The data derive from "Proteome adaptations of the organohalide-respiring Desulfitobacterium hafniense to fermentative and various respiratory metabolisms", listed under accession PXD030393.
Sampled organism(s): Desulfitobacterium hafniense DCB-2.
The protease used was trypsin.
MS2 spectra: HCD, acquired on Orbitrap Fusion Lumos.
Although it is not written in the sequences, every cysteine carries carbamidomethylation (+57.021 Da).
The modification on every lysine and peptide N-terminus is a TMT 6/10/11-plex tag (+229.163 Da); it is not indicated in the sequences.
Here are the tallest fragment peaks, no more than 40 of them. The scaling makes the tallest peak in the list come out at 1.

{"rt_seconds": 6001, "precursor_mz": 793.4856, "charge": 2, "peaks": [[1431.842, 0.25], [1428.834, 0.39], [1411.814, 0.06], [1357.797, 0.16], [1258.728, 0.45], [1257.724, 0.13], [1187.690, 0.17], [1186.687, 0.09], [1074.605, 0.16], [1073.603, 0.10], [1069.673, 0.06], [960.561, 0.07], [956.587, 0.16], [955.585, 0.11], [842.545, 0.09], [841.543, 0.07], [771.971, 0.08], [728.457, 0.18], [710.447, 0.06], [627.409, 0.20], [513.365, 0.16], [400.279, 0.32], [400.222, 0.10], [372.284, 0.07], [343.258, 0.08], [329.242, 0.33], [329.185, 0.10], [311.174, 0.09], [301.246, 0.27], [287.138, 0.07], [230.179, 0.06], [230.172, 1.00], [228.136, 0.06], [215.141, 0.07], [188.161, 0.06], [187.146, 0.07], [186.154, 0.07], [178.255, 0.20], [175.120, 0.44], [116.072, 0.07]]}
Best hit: VALNTINLTLER
Assignment confidence: very high, 99%
PTMs: only the fixed ones; Formula: C67[13C]4H125N18[15N]O21; Precursor error: +10.4 ppm; Share of listed intensity explained: 61%; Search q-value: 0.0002; From protein: ABC transporter related (Dhaf_2548, B8FV66); Position in protein: 18-29; Species: Desulfitobacterium hafniense; Neutral mass: 1584.957 Da
Annotation: 175.120 -> y1 | 187.146 -> int TI-CO | 215.141 -> int TI | 228.136 -> int LN | 230.172 -> intact tag | 287.138 -> y2-NH3 | 301.246 -> a1 | 311.174 -> int LNT-H2O | 329.185 -> int LNT | 329.242 -> b1 | 372.284 -> a2 | 400.222 -> y3-NH3 | 400.279 -> b2 | 513.365 -> b3 | 627.409 -> b4 | 710.447 -> b5-H2O | 728.457 -> b5 | 841.543 -> b6 | 955.585 -> b7 | 1073.603 -> y9 | 1186.687 -> y10 | 1257.724 -> y11